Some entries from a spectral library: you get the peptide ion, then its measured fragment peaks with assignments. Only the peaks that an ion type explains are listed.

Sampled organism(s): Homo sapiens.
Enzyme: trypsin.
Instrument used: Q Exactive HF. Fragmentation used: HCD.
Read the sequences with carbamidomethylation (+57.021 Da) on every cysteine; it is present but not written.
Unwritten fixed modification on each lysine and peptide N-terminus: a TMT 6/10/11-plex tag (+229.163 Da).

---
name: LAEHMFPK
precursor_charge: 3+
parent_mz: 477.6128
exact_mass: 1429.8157
mz: [110.072, 120.081, 230.170, 237.168, 267.108, 315.260, 338.146, 340.700, 343.254, 376.276, 386.296, 414.291, 473.329, 515.339, 543.334, 620.397, 652.398, 680.393]
intensity: [98, 11, 30, 6, 2, 6, 1, 32, 13, 32, 3, 23, 56, 18, 100, 5, 9, 16]
ann: ["immonium H", "immonium F", "tag ion", "y(2)²⁺", "int EH", "a(1)", "int AEH", "b(4)²⁺", "b(1)", "y(1)", "a(2)", "b(2)", "y(2)", "a(3)", "b(3)", "y(3)", "a(4)", "b(4)"]
Match confidence: 0.99

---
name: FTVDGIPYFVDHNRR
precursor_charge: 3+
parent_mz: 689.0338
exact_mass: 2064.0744
mz: [110.072, 112.087, 120.081, 136.076, 175.119, 230.170, 283.152, 291.665, 349.244, 377.239, 478.286, 565.295, 577.355, 582.322, 602.308, 674.377, 692.382, 749.403, 834.492, 862.487]
intensity: [38, 8, 21, 17, 34, 100, 7, 23, 10, 13, 19, 13, 9, 8, 8, 7, 33, 55, 15, 16]
ann: ["immonium H", "immonium R-NH3", "immonium F", "immonium Y", "y(1)", "tag ion", "y(4)-NH3²⁺", "y(4)²⁺", "a(1)", "b(1)", "b(2)", "y(4)-NH3", "b(3)", "y(4)", "y(9)²⁺", "b(4)-H2O", "b(4)", "b(5)", "a(6)", "b(6)"]
Match confidence: 0.99

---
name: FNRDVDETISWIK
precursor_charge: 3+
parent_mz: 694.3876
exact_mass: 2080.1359
mz: [159.092, 230.170, 246.124, 274.119, 376.276, 377.239, 381.708, 488.756, 489.360, 491.282, 553.277, 594.796, 595.297, 603.801, 660.342, 675.439, 703.859, 745.383, 762.471, 959.478, 976.506, 1088.520]
intensity: [61, 69, 13, 17, 100, 10, 48, 90, 71, 8, 25, 10, 11, 19, 10, 30, 9, 32, 50, 19, 29, 9]
ann: ["immonium W", "tag ion", "int SW-CO", "int SW", "y(1)", "b(1)", "b(4)²⁺", "b(6)²⁺", "y(2)", "b(2)", "b(7)²⁺", "b(8)-H2O²⁺", "b(8)-H2O²⁺ isotope", "b(8)²⁺", "b(9)²⁺", "y(3)", "b(10)²⁺", "b(4)-NH3", "y(4)", "b(6)-NH3", "b(6)", "b(7)-NH3"]
Match confidence: 0.99

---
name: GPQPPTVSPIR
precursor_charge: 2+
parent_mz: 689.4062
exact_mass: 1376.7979
mz: [175.119, 230.170, 259.197, 287.192, 296.160, 368.228, 385.256, 395.229, 482.261, 484.308, 512.303, 769.457, 807.451, 849.480, 866.509, 1091.619]
intensity: [25, 100, 8, 18, 7, 11, 7, 7, 9, 25, 49, 11, 7, 9, 30, 11]
ann: ["y(1)", "tag ion", "a(1)", "b(1)", "int PPT", "y(3)-NH3", "y(3)", "int PPTV", "int PPTVS", "a(3)", "b(3)", "y(7)", "b(6)", "y(8)-NH3", "y(8)", "y(10)"]
Match confidence: 0.99

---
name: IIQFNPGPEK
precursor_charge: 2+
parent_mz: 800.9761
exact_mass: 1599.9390
mz: [230.170, 242.150, 315.259, 343.254, 376.276, 381.177, 428.343, 456.338, 505.318, 556.402, 584.397, 602.371, 659.392, 703.470, 731.465, 738.434, 756.445, 817.513, 845.508, 870.488, 1017.560, 1258.700]
intensity: [100, 6, 31, 48, 26, 4, 5, 27, 3, 6, 34, 22, 14, 8, 12, 5, 63, 5, 17, 5, 4, 3]
ann: ["tag ion", "int IQ", "a(1)", "b(1)", "y(1)", "int PGPE", "a(2)", "b(2)", "y(2)", "a(3)", "b(3)", "y(3)", "y(4)", "a(4)", "b(4)", "y(5)-H2O", "y(5)", "a(5)", "b(5)", "y(6)", "y(7)", "y(9)"]
Match confidence: 0.99

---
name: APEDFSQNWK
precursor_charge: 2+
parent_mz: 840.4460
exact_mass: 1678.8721
mz: [120.081, 230.170, 273.212, 301.207, 342.129, 376.275, 499.307, 562.355, 642.329, 676.398, 891.488, 1038.557, 1379.678, 1380.676]
intensity: [7, 100, 27, 29, 15, 18, 3, 10, 18, 7, 4, 4, 4, 5]
ann: ["immonium F", "tag ion", "a(1)", "b(1)", "int PED", "y(1)", "a(3)", "y(2)", "b(4)", "y(3)", "y(5)", "y(6)", "y(9)", "y(9) isotope"]
Match confidence: 0.99